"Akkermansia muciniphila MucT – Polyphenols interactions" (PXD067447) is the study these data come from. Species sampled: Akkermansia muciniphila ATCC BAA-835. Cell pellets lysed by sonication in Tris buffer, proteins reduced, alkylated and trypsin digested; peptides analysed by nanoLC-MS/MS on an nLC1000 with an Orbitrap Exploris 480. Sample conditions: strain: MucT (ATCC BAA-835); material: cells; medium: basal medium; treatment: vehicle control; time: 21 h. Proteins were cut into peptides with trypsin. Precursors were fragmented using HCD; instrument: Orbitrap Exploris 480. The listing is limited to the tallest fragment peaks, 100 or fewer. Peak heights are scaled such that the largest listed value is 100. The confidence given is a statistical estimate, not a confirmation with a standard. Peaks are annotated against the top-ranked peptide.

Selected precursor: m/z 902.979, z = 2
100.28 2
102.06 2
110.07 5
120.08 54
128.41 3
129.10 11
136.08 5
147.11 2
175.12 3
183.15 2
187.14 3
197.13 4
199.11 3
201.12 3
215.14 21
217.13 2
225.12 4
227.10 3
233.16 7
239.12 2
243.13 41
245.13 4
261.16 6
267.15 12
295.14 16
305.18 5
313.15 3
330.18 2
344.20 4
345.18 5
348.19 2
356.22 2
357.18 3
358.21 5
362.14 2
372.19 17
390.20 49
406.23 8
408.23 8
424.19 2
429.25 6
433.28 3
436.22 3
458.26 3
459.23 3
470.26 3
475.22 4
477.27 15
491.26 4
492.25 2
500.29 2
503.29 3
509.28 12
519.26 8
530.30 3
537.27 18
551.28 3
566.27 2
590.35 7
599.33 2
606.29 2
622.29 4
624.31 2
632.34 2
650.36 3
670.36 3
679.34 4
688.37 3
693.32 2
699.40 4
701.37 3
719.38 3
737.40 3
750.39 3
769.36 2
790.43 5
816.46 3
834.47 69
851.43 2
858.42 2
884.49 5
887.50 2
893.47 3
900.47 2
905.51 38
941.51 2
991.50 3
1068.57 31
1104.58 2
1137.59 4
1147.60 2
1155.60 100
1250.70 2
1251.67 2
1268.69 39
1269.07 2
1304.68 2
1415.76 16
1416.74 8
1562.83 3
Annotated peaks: 147.11 (y1 +K); 305.18 (y3 +SA); 406.23 (y4 +T); 477.27 (y5 +A); 590.35 (y6 +I); 834.47 (y8 +PF); 905.51 (y9 +A); 1068.57 (y10 +Y); 1155.60 (y11 +S); 1268.69 (y12 +I); 1415.76 (y13 +F); 1562.83 (y14 +F); 243.13 (b2 +EL); 390.20 (b3 +F); 537.27 (b4 +F); 650.36 (b5 +I); 129.10 (y1-H2O); 201.12 (y2-NH3); 816.46 (y8-H2O); 887.50 (y9-H2O); 1137.59 (y11-H2O); 1251.67 (y12-NH3); 225.12 (b2-H2O); 372.19 (b3-H2O); 519.26 (b4-H2O); 632.34 (b5-H2O); 719.38 (b6-H2O); 102.06 (a1); 215.14 (a2); 509.28 (a4); 217.13 (internal PF-CO); 233.16 (internal LF-CO); 245.13 (internal PF); 261.16 (internal LF); 267.15 (internal FF-CO); 295.14 (internal FF); 330.18 (internal FIS-H2O); 348.19 (internal FIS); 358.21 (internal PFI); 408.23 (internal LFF); 429.25 (internal APFI); 530.30 (internal PFIAT); 120.08 (Imm-F); 136.08 (Imm-Y)
Best match: ELFFISYAPFIATSAK
Match probability: 99%
Not ruled out: none found
Chemical formula: C89H129N17O23 | Theoretical neutral mass: 1803.9447 Da | Bonds covered: 12 of 15 | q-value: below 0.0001 | Taxon: Akkermansia muciniphila | Observed mass: 1803.943 Da | Residues whose order the peaks leave open: E1-L2, P9-F10, S14-A15